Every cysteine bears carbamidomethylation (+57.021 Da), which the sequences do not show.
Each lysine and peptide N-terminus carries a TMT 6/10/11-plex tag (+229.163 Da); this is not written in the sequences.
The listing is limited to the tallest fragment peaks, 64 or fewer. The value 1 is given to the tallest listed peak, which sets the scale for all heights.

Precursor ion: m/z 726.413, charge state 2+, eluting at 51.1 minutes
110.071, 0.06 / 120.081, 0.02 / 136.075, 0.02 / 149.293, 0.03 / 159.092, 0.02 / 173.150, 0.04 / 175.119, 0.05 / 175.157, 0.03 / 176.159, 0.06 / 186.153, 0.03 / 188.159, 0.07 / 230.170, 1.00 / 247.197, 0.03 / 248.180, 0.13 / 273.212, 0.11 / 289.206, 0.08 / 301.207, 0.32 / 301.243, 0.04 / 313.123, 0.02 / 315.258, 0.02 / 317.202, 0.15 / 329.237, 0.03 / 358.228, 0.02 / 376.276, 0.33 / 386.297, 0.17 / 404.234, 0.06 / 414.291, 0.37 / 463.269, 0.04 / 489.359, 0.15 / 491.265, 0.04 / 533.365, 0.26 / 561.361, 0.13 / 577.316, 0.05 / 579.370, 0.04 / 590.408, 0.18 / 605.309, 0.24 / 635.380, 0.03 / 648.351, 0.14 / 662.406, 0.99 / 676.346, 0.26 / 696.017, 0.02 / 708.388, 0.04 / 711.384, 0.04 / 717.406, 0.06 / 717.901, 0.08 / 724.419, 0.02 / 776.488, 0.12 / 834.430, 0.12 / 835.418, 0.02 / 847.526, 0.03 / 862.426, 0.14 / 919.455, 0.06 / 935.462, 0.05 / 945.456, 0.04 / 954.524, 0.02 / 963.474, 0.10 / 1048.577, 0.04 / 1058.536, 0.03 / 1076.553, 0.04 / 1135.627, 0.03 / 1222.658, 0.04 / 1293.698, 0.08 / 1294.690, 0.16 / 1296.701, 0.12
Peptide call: SSSNAWTLK - probable, 90%
Mods: only the fixed ones | Elemental formula: C59[13C]8H108N14[15N]2O19 | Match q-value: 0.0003 | Observed mass: 1450.811 Da | Stretches of unproven order: none
Identified fragments:
376.28: y1
489.36: y2
590.41: y3
776.49: y4
847.53: y5
1135.63: y8
317.20: b1
404.23: b2
491.27: b3
605.31: b4
676.35: b5
862.43: b6
963.47: b7
1076.55: b8
945.46: b7-H2O
1058.54: b8-H2O
289.21: a1
463.27: a3
577.32: a4
648.35: a5
834.43: a6
717.41: prec-H2O^2
717.90: prec-NH3^2
159.09: immonium W
230.17: whole tag

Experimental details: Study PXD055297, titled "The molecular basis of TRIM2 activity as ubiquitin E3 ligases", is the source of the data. Organisms in this study: Homo sapiens and Mus musculus. Peptides were generated by digestion with trypsin. MS/MS fragmentation: HCD.